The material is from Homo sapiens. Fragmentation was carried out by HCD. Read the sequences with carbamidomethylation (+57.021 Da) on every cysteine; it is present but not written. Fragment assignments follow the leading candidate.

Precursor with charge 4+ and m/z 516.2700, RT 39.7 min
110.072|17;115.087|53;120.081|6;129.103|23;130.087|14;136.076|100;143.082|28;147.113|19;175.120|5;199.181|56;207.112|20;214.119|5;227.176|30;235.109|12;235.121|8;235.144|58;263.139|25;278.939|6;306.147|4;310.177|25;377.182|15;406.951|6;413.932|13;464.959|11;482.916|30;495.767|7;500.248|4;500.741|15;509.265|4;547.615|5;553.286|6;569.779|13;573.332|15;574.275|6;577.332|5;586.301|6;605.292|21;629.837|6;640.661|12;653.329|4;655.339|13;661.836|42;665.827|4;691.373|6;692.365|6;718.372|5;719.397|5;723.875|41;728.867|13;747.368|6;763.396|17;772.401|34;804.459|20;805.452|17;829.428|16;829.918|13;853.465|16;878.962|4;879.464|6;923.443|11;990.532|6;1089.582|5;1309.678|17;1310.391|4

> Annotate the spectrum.
136.076 [Y immonium]; 235.144 [int(YV-CO)]; 115.087 [a2]; 723.875 [y12^2]; 772.401 [y13^2]; 482.916 [y12^3]; 143.082 [b2]; 310.177 [y2]; 263.139 [int(YV)]; 129.103 [y1-H2O]; 605.292 [b11^2]; 207.112 [int(AY-CO)]; 147.113 [y1]; 110.072 [H immonium]; 1309.678 [y11]; 763.396 [y13-H2O^2]; 829.428 [y14^2]; 853.465 [y7]; 377.182 [b7^2]; 130.087 [y1-NH3]; 655.339 [y11^2]; 640.661 [y16^3]; 235.109 [int(AY)]; 235.121 [int(PH)]; 495.767 [y8^2]; 879.464 [y15^2 iso1]; 586.301 [y15^3]; 990.532 [y8]; 553.286 [y14^3]; 214.119 [int(VN)]; 1089.582 [y9]; 306.147 [b3]; 878.962 [y15^2]

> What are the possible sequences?
AAYVNPHGYVHETLTVYK
Conf.: 0.90

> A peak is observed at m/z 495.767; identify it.
The signal at m/z 495.767 corresponds to y8^2, namely the last 8 residues (HETLTVYK), charge 2+.

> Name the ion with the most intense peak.
m/z 136.076 is Y immonium: the immonium ion of tyrosine.

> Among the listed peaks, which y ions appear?
y1, y2, y7, y8, y9, y11, y12, y13, y14, y15 and y16.

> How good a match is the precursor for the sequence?
With a calculated m/z of 516.2653, the error comes to +9.2 ppm.